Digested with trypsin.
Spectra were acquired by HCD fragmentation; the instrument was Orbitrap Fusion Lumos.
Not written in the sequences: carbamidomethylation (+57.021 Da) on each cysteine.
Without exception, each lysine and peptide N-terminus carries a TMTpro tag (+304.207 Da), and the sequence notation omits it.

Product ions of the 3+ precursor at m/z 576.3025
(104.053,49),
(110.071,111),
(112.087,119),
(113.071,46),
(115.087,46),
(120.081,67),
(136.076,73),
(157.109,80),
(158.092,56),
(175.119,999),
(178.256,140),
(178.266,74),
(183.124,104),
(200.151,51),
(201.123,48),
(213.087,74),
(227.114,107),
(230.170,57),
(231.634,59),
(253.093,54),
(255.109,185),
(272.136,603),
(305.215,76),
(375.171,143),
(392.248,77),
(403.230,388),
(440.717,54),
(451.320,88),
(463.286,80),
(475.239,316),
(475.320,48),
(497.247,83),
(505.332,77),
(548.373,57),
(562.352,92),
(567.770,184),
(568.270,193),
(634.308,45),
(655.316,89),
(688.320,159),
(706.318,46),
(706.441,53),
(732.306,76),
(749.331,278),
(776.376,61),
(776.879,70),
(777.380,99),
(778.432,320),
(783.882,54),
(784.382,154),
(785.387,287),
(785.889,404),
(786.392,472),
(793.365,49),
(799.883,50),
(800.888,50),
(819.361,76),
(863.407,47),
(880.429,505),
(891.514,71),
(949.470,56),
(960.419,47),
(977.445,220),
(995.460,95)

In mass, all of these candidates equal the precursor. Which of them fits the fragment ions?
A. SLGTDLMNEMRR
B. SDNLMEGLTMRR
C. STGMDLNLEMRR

SLGTDLMNEMRR (A).

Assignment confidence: 99%
Identified fragments:
- 175.119: y1
- 778.432: b5
- 475.239: y7^2
- 688.320: y5-NH3
- 112.087: imm(R-NH3)
- 562.352: b3
- 157.109: y1-H2O
- 392.248: b1
- 505.332: b2
- 819.361: y6-NH3
- 305.215: whole tag
- 891.514: b6
- 231.634: y3^2
- 949.470: y7
- 158.092: y1-NH3
- 104.053: imm(M)